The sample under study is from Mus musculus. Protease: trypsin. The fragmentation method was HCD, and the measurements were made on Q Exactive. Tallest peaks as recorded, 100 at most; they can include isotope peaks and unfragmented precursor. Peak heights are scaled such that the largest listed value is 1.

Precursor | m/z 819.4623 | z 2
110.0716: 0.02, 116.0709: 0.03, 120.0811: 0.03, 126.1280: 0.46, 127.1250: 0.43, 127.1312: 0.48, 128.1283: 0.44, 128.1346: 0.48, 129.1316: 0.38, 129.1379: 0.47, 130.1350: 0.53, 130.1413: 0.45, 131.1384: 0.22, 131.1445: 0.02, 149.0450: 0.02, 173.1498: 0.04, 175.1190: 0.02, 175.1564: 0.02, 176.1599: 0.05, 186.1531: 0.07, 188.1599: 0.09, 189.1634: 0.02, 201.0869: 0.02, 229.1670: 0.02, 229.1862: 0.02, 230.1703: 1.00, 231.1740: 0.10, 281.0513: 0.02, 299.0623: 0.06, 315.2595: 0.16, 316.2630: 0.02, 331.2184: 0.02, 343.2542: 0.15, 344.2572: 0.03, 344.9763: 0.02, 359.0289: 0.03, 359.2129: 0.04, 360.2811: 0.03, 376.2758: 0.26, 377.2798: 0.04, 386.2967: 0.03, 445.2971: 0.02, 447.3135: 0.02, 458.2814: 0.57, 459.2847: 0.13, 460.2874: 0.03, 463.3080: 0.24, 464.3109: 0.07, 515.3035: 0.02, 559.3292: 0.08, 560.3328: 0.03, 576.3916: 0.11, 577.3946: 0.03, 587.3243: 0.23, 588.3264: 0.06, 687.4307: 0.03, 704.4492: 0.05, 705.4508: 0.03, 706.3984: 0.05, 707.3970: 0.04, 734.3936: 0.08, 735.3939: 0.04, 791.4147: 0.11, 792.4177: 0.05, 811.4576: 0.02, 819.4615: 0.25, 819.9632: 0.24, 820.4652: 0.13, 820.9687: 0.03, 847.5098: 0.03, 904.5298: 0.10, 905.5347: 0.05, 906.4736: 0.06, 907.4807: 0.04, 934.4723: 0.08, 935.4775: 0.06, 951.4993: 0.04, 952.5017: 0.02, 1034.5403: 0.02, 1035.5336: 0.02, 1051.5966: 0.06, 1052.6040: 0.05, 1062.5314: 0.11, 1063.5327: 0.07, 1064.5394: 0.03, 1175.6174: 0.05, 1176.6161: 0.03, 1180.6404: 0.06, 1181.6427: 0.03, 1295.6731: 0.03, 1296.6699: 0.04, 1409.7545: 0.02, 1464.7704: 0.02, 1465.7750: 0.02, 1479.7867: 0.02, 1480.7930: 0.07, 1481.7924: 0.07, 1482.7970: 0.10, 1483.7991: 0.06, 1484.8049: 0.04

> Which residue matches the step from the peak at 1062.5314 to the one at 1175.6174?
The peaks are 113.0860 apart, matching leucine or isoleucine (L/I) with residue mass 113.0841.

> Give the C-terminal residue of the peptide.
It is lysine (K).

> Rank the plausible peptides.
[+229.1629]-LDEFGE[+14.0157]QLSK[+229.1629]
Assignment confidence: very likely, 90%

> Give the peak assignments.
immonium F = 120.0811 | tag reporter = 126.1280 | tag reporter = 127.1250 | tag reporter = 127.1312 | tag reporter = 128.1283 | tag reporter = 128.1346 | tag reporter = 129.1316 | tag reporter = 129.1379 | tag reporter = 130.1350 | tag reporter = 130.1413 | tag reporter = 131.1384 | tag reporter = 131.1445 | int. GE[+14.0157] = 201.0869 | whole tag = 230.1703 | whole tag isotope = 231.1740 | a1 = 315.2595 | a1 isotope = 316.2630 | b1 = 343.2542 | b1 isotope = 344.2572 | y1 = 376.2758 | y1 isotope = 377.2798 | y2-H2O = 445.2971 | b2 = 458.2814 | b2 isotope = 459.2847 | b2 2nd isotope = 460.2874 | y2 = 463.3080 | y2 isotope = 464.3109 | a3 = 559.3292 | a3 isotope = 560.3328 | y3 = 576.3916 | y3 isotope = 577.3946 | b3 = 587.3243 | b3 isotope = 588.3264 | y4-NH3 = 687.4307 | y4 = 704.4492 | y4 isotope = 705.4508 | a4 = 706.3984 | a4 isotope = 707.3970 | b4 = 734.3936 | b4 isotope = 735.3939 | b5 = 791.4147 | b5 isotope = 792.4177 | p^2+ = 819.4615 | p^2+ isotope = 819.9632 | p^2+ 2nd isotope = 820.4652 | p^2+ 3rd isotope = 820.9687 | y5 = 847.5098 | y6 = 904.5298 | y6 isotope = 905.5347 | a6 = 906.4736 | a6 isotope = 907.4807 | b6 = 934.4723 | b6 isotope = 935.4775 | a7 = 1034.5403 | y7 = 1051.5966 | y7 isotope = 1052.6040 | b7 = 1062.5314 | b7 isotope = 1063.5327 | b7 2nd isotope = 1064.5394 | b8 = 1175.6174 | b8 isotope = 1176.6161 | y8 = 1180.6404 | y8 isotope = 1181.6427 | y9 = 1295.6731 | y9 isotope = 1296.6699

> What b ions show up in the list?
b1, b2, b3, b4, b5, b6, b7 and b8.